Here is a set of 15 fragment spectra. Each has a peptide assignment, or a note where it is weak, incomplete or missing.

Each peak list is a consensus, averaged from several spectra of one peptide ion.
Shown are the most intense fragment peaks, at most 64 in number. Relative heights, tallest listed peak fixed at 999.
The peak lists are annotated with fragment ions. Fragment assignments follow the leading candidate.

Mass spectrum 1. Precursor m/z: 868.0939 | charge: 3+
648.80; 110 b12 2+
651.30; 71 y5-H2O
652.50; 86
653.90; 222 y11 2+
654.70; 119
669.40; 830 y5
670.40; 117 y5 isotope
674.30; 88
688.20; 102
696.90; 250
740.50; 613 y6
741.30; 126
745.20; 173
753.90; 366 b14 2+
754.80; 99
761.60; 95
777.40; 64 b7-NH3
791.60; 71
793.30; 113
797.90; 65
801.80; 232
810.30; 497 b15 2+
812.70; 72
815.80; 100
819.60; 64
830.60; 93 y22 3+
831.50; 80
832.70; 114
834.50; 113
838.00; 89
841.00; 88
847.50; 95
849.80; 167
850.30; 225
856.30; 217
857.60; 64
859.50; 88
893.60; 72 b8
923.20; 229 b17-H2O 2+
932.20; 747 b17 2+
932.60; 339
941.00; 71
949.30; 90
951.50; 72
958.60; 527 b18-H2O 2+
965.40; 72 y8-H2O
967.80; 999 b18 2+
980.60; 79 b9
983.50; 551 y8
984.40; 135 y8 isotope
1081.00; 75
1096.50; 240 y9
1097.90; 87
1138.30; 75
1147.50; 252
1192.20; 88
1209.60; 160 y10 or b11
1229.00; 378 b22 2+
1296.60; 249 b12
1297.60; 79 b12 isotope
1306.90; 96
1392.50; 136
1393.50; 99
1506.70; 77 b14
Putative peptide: LTIEAEHVSNDSPIINEAPFDYK
How sure: almost certain
Modifications: none | Order not shown by the fragments: T2-V8, N10-S12, P13-I14, N16-E17, P19-Y22

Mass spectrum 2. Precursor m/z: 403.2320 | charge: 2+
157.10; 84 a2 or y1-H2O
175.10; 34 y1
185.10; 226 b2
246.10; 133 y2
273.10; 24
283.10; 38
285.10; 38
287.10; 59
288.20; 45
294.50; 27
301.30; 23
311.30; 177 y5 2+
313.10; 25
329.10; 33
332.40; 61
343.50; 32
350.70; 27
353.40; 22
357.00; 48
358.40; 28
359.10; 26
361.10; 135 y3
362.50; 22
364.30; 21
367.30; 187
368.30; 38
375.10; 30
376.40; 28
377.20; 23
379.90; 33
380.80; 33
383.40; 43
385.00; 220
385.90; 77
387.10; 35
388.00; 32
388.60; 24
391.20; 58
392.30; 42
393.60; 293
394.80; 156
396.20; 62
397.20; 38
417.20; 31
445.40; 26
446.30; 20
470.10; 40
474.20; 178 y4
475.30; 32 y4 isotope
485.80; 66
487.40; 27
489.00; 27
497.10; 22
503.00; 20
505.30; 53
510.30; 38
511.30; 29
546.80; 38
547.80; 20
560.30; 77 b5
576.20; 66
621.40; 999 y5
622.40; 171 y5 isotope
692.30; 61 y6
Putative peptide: LAFLDAR
How sure: almost certain
Modifications: none | Order not shown by the fragments: none

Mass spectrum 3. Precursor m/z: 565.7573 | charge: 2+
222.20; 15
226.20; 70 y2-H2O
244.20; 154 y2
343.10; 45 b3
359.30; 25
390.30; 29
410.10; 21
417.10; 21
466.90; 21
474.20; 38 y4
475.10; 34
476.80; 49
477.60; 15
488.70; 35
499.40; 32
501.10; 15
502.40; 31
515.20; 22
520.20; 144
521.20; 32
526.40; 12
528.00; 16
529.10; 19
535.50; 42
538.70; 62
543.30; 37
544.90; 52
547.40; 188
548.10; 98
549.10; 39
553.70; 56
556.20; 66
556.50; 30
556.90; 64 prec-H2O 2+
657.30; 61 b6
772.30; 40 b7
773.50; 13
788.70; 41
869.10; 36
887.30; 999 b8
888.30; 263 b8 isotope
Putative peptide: RADAQDDDPK
How sure: highly likely
Modifications: none | Order not shown by the fragments: R1-D3, A4-D6, P9-K10

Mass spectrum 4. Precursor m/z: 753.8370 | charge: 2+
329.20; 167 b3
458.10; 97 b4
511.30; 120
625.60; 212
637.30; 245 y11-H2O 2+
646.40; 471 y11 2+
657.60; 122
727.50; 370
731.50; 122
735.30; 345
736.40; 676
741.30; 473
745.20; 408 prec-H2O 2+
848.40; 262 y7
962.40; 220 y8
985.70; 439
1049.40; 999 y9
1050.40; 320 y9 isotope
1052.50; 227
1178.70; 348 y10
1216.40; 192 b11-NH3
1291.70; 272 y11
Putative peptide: SQLESNNDSEEVR
How sure: highly likely
Modifications: none | Order not shown by the fragments: S1-Q2, N7-R13

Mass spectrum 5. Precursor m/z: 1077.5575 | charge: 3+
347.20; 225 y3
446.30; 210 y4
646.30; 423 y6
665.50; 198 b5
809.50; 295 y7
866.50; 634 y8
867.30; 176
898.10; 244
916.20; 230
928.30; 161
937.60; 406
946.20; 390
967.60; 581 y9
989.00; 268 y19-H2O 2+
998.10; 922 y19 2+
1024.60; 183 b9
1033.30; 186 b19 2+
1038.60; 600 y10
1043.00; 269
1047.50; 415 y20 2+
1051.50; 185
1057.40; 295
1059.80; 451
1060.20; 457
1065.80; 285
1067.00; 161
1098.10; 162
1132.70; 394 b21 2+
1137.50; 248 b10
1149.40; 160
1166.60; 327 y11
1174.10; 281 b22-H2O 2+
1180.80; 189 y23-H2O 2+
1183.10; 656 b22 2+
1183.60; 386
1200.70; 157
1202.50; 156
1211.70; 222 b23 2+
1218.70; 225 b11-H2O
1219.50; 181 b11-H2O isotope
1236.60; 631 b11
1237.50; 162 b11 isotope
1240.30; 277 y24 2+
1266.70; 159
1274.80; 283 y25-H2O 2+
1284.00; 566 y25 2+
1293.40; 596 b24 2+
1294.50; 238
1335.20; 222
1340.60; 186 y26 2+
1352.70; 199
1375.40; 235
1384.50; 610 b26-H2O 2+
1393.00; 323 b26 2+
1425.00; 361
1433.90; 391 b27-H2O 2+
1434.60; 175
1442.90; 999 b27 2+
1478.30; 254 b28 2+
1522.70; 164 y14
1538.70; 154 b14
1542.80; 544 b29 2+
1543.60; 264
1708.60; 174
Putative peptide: LQYFLSTGNLVSNTGLDLQQATGYTVVAEK
How sure: almost certain
Modifications: none | Order not shown by the fragments: L1-F4, T7-N9, S12-T14, G15-L16, D17-Q19, T25-V26

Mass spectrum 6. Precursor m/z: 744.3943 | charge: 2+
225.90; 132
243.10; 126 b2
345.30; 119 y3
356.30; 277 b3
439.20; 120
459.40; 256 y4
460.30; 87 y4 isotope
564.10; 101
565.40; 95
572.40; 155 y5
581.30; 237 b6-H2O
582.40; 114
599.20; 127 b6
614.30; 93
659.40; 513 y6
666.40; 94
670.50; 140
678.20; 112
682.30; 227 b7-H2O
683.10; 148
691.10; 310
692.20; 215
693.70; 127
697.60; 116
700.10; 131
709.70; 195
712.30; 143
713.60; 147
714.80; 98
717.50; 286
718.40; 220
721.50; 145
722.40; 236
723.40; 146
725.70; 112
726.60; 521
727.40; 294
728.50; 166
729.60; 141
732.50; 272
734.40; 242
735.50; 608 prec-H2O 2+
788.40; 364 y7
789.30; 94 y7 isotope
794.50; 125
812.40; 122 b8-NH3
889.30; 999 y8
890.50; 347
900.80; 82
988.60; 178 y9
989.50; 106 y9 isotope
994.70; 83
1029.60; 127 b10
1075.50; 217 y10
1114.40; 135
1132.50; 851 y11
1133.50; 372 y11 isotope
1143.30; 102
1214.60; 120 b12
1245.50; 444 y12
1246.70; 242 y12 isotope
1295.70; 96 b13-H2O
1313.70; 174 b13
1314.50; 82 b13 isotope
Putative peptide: NQIGSVTESLNAVR
How sure: almost certain
Modifications: none | Order not shown by the fragments: N1-Q2

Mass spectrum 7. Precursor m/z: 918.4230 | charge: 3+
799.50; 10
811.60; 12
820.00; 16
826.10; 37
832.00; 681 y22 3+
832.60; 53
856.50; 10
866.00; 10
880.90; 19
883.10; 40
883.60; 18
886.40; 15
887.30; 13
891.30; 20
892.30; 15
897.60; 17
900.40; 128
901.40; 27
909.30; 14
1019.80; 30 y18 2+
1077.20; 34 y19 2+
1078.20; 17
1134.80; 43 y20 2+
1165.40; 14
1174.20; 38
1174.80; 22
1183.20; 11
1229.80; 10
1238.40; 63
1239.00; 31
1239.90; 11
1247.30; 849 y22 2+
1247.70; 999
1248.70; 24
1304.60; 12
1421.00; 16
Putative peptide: LM(ox)PQDDSC(cam)VATVGNYHNDVLVFDK
How sure: about even

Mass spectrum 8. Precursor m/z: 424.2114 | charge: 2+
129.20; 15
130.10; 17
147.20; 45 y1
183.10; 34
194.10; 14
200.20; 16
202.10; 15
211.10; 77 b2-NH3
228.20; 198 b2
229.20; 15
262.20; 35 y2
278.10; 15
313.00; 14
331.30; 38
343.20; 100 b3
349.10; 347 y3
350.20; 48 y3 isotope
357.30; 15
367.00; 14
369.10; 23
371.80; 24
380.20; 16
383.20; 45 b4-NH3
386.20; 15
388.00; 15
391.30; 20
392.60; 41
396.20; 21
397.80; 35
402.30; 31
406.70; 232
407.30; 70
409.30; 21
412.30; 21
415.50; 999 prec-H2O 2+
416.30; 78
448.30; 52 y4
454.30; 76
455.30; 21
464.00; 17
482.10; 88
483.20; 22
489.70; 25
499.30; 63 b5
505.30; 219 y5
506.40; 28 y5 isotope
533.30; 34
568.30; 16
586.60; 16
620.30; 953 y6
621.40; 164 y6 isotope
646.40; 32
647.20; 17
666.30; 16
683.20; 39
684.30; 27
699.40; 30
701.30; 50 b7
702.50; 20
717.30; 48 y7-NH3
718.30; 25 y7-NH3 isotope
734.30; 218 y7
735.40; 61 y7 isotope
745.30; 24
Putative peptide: LNDGVSDK
How sure: almost certain
Modifications: none | Order not shown by the fragments: none

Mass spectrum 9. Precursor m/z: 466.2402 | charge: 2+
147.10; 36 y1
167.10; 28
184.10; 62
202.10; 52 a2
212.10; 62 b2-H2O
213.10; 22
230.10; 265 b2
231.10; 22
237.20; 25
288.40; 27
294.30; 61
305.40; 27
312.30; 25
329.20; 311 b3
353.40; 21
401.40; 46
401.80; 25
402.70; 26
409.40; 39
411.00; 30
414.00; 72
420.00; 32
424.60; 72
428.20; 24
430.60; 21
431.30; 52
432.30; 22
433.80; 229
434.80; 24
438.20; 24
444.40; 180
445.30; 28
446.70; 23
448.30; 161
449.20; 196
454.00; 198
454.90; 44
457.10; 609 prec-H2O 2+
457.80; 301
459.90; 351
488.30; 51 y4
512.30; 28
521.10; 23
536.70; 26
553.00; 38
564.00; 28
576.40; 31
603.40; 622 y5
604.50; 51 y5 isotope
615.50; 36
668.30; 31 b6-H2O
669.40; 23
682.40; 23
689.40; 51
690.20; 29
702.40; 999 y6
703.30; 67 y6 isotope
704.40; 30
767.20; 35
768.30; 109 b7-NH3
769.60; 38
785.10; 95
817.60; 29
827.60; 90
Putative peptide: NDVDELVK
How sure: almost certain
Modifications: none | Order not shown by the fragments: N1-D2, E5-V7

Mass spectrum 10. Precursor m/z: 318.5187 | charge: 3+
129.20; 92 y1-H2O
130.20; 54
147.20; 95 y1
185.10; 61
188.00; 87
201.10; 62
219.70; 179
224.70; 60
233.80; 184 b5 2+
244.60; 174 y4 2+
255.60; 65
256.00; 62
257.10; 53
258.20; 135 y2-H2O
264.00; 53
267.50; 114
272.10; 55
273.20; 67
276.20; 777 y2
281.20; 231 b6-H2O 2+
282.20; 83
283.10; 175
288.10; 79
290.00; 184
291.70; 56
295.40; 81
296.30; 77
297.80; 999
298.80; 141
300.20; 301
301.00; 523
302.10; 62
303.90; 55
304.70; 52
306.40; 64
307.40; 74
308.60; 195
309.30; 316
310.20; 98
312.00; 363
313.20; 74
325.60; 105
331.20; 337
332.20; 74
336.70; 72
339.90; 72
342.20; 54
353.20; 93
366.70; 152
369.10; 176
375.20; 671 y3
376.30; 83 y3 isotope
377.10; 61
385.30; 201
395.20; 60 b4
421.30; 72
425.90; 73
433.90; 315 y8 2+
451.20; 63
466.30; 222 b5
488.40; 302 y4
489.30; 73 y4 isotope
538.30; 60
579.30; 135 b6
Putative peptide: SGHIALVEK
How sure: almost certain
Modifications: none | Order not shown by the fragments: G2-I4

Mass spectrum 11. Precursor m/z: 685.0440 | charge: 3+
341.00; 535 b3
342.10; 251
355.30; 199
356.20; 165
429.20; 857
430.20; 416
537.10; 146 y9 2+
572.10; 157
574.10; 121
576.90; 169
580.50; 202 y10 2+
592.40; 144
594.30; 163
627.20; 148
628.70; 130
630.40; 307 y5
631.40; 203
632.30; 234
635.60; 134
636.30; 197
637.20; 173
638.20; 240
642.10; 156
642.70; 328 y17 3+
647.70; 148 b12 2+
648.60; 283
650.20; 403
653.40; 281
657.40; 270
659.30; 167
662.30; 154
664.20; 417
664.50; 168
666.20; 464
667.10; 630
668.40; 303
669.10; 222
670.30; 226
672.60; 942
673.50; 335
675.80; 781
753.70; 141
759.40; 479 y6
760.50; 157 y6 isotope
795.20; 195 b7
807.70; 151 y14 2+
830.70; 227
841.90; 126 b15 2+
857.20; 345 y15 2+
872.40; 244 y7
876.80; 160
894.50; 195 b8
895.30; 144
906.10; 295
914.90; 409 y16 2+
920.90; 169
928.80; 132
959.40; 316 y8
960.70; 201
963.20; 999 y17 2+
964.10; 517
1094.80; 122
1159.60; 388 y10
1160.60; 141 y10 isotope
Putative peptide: KPDVLNQVSLSIEEEKPK
How sure: almost certain
Modifications: none | Order not shown by the fragments: L5-Q7, K16-K18

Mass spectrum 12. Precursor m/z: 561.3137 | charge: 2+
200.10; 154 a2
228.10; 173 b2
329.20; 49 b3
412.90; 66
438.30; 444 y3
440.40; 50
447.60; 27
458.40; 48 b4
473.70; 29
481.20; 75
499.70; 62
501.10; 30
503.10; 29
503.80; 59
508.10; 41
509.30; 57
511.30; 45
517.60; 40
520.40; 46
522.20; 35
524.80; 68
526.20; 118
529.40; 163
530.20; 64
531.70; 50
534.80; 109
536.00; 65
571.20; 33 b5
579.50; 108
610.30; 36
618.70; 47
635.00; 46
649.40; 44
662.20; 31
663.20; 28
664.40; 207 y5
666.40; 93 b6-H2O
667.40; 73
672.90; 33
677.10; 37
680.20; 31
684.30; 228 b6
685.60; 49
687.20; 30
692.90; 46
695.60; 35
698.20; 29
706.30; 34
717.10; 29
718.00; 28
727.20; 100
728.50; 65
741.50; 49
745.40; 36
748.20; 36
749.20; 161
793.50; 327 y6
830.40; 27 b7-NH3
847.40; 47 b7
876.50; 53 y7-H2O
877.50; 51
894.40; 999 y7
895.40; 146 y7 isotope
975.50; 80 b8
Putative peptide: NLTELIYQK
How sure: almost certain
Modifications: none | Order not shown by the fragments: N1-L2

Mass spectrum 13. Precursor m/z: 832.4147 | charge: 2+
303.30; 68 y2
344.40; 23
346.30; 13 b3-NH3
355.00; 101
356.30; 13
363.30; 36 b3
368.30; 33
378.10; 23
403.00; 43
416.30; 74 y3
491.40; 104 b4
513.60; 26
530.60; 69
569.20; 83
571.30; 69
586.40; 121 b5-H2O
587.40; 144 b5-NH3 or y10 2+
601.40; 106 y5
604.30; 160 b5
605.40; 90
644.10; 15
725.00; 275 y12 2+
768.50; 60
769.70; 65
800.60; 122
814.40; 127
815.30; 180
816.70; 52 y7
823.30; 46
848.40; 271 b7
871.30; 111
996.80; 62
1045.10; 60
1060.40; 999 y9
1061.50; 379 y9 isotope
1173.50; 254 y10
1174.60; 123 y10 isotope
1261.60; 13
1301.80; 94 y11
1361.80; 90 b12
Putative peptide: NTFQLPM(ox)SQANIQR
How sure: almost certain
Modifications: oxidation on M7 | Order not shown by the fragments: N1-T2, P6-M7, S8-Q9, A10-N11, Q13-R14

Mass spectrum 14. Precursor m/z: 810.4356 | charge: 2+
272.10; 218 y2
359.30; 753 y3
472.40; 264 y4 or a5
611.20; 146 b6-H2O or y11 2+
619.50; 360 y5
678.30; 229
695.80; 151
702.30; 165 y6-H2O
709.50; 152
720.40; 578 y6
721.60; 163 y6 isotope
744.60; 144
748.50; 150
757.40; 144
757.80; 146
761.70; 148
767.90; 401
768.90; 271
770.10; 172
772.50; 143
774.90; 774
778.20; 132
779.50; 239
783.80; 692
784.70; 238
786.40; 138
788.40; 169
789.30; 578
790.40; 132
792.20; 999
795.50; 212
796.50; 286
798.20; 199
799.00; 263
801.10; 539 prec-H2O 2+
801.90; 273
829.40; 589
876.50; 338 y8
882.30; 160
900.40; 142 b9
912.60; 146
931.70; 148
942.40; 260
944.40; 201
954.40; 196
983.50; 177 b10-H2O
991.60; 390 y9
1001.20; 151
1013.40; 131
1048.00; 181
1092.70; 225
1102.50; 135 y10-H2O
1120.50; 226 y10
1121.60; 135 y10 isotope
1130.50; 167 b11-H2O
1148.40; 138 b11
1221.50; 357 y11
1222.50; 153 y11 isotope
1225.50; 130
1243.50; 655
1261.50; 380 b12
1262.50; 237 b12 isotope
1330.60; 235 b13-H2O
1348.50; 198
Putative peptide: LATITEDGVTFLSPR
How sure: almost certain
Modifications: none | Order not shown by the fragments: L1-I4, G8-V9, P14-R15

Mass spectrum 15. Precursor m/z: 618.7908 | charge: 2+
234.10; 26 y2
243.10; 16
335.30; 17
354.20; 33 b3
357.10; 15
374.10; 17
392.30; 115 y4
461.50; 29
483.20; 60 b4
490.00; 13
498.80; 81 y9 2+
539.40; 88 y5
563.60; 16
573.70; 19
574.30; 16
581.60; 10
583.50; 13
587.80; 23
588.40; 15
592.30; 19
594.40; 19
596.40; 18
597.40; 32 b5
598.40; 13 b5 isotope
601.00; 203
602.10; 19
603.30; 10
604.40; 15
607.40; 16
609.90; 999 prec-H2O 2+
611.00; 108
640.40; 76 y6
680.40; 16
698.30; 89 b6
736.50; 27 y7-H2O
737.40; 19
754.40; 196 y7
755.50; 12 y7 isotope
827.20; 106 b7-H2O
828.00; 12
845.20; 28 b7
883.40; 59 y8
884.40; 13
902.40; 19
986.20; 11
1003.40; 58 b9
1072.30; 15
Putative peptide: Q(pyro)ELENTFGTSK
How sure: almost certain
Modifications: cyclisation to pyroglutamate on Q1 | Order not shown by the fragments: Q1-E2, G8-T9, S10-K11

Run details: Organism of origin: Schizosaccharomyces pombe. Fragmented using CID. Fragment m/z values are accurate only to about 0.5.